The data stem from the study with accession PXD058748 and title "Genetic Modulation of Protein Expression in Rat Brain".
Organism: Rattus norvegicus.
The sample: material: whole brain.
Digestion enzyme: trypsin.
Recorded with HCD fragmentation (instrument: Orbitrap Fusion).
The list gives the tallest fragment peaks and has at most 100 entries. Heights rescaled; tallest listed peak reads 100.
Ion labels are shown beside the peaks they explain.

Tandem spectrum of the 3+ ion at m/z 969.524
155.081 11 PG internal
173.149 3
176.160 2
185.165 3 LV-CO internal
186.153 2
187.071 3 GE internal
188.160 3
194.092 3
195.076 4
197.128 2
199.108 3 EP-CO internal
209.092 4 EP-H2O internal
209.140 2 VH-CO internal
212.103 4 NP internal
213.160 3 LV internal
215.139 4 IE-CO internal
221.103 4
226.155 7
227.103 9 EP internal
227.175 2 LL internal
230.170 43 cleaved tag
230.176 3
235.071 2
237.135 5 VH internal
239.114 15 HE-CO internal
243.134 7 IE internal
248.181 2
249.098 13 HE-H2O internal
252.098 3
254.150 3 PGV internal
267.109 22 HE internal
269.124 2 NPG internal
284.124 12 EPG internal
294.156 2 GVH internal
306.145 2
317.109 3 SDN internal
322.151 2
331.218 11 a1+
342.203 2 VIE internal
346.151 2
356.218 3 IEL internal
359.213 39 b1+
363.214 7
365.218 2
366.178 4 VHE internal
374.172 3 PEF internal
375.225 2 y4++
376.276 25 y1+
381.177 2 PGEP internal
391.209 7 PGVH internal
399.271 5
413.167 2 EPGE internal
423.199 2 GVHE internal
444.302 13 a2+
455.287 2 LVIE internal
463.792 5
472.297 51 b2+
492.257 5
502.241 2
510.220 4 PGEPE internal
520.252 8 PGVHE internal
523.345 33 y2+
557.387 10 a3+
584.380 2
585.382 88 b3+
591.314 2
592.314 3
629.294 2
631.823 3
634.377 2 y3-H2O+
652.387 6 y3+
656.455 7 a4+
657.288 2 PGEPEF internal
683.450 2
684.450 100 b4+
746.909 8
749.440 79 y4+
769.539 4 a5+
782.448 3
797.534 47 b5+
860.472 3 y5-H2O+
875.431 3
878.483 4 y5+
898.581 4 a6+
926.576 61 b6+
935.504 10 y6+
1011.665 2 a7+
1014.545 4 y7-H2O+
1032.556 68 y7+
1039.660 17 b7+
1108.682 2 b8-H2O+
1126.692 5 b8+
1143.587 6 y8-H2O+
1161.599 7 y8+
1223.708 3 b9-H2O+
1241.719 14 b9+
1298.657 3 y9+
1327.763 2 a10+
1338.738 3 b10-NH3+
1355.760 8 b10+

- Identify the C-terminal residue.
  Lysine, written K.

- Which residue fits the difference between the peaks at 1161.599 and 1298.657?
  The gap comes to 137.058. The residue that fits is histidine (H), residue mass 137.059.

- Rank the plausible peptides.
  1) [TMT6plex]-ELLVIELSDNPGVHEPGEPEFK[TMT6plex] (0.99)

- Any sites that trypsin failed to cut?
  Count: 0.

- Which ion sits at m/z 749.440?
  That's y4+ at m/z 749.440, in other words the last 4 residues (PEFK), charge 1+.

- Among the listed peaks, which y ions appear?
  y1, y2, y3, y4, y5, y6, y7, y8 and y9.